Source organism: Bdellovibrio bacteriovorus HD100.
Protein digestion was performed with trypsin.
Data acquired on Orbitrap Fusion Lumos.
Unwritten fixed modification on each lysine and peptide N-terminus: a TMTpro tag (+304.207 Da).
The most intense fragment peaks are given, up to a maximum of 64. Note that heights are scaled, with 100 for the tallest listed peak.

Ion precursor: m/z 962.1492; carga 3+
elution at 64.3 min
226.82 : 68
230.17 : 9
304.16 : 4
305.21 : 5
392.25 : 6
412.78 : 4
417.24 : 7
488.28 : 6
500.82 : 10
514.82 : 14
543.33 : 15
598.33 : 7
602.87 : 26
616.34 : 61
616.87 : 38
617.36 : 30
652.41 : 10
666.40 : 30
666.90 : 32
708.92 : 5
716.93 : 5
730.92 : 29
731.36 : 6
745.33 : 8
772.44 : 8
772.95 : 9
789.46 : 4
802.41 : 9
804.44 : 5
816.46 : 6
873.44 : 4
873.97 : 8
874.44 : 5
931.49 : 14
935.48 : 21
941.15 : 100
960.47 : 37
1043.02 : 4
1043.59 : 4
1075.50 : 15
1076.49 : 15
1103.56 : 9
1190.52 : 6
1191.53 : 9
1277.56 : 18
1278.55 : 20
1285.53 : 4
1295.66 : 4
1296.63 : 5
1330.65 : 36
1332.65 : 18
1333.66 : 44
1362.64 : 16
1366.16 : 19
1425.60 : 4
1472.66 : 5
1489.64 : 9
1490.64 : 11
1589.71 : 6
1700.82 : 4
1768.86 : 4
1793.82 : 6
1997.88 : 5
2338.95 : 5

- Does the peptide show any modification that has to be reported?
  Yes. Present: oxidation on M9.

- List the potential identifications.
  #1 SKGFGFVEM[Oxidation]SDDSAADQAIER: 0.99

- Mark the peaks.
  y2 304.16 | tag ion 305.21 | b1 392.25 | b2(2+) 412.78 | y3 417.24 | y4 488.28 | b4(2+) 514.82 | b5(2+) 543.33 | y5-H2O 598.33 | y5 616.34 | b6(2+) 616.87 | b7(2+) 666.40 | b7(2+) 13C 666.90 | b8(2+) 730.92 | y7 802.41 | b9(2+) 804.44 | y8 873.44 | y8 13C 874.44 | y9 960.47 | y10 1075.50 | y10 13C 1076.49 | y11 1190.52 | y11 13C 1191.53 | y12 1277.56 | y14-CH4SO 1489.64 | y14-CH4SO 13C 1490.64